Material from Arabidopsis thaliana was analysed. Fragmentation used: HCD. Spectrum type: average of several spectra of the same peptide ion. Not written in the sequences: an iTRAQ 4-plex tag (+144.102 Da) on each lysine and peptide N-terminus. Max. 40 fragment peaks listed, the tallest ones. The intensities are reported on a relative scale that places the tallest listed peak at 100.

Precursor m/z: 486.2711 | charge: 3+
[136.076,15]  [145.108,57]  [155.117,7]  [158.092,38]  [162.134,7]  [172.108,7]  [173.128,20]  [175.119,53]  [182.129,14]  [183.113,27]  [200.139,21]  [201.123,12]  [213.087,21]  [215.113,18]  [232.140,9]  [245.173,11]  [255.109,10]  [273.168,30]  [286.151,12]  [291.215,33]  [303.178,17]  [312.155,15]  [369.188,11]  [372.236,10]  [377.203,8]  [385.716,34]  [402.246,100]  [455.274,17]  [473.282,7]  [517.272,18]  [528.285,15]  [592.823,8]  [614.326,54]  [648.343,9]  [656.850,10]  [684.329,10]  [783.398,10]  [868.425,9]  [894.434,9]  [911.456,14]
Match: QVTVDRPDVAGR (confidence 0.99)
Modifications: only the fixed ones
Monoisotopic mass: 1455.7916 Da
Explained intensity: 78%
Bonds covered: 10 of 11
Peak identities:
402.246	y4
145.108	intact tag
614.326	y6
175.119	y1
158.092	y1-NH3
385.716	y7^2
273.168	b1
183.113	internal-VT-H2O
213.087	internal-PD
173.128	internal-VT-CO
517.272	y5
215.113	y2-NH3
455.274	b3-H2O
303.178	y3
528.285	b8^2
312.155	internal-PDV
201.123	internal-VT
286.151	y3-NH3
369.188	internal-DRP
245.173	a1
372.236	b2
232.140	y2
868.425	y8-NH3
377.203	y7-NH3^2
592.823	y11^2
473.282	b3